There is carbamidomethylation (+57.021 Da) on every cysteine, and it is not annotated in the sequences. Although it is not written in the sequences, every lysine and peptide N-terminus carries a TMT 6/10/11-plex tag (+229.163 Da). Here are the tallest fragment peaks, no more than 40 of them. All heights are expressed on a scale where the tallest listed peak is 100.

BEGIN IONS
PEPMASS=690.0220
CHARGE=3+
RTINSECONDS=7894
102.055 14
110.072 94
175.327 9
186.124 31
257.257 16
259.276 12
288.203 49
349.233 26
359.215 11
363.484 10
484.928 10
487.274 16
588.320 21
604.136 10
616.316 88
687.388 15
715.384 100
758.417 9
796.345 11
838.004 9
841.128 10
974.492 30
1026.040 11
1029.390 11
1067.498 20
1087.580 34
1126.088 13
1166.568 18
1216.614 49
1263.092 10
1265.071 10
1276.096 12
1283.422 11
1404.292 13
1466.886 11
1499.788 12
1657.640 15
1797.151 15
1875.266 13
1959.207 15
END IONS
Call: EQEVHELTDQLNDIR - 0.99
PTMs: only the fixed ones; Calculated monoisotopic mass: 2067.0436 Da; Explained intensity: 59%; Backbone bonds with an ion: 9 of 14; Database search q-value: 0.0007; Organism: Mytilus galloprovincialis
Assigned peaks: 102.055 is Imm-E; 110.072 is Imm-H; 288.203 is y2; 359.215 is b1; 487.274 is b2; 588.320 is a3; 616.316 is b3; 687.388 is a4; 715.384 is b4; 758.417 is y6; 974.492 is y8; 1087.580 is y9; 1216.614 is y10

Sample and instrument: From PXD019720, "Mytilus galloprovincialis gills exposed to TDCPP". organism=Mytilus galloprovincialis. The sample: run type: fraction series; material: gills; mixed conditions: control, solvent control (acetone) and TDCPP 10 µg/L at 7 and 28 days; extract: high pH reversed-phase peptide fraction; fraction: fraction 1. The digest was prepared with trypsin. Mass spectrometer: LTQ Orbitrap Elite.